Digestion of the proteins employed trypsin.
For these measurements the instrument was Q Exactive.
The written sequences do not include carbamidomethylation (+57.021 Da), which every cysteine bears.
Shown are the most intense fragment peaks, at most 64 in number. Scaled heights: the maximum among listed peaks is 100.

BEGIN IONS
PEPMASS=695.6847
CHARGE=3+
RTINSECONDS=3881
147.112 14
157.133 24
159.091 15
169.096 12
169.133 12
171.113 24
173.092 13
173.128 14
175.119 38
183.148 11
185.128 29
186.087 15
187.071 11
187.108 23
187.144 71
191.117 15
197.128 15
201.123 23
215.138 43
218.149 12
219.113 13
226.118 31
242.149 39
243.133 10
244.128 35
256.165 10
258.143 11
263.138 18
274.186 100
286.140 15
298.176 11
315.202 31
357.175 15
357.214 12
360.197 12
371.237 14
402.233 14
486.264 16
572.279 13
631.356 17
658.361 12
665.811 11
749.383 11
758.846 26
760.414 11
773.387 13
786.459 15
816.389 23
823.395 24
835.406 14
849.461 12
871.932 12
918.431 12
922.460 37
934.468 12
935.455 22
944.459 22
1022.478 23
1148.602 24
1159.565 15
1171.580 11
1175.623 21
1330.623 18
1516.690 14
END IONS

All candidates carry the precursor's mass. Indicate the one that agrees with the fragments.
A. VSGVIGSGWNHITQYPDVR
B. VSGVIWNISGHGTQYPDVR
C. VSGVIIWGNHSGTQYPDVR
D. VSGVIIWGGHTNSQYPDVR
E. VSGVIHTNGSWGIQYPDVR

Option C. b and y ions with a match: 6 for A, 7 for B, 13 for C, 10 for D and 6 for E.

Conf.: 0.99
Fragment assignments: 159.091 immonium W, 169.096 b(2)-H2O, 175.119 y(1), 187.108 b(2), 226.118 b(3)-H2O, 244.128 b(3), 274.186 y(2), 357.214 int(SGVI), 486.264 y(4), 665.811 y(12)++, 758.846 y(13)++, 871.932 y(15)++, 918.431 y(8)-NH3, 935.455 y(8), 1022.478 y(9), 1159.565 y(10), 1330.623 y(12), 1516.690 y(13)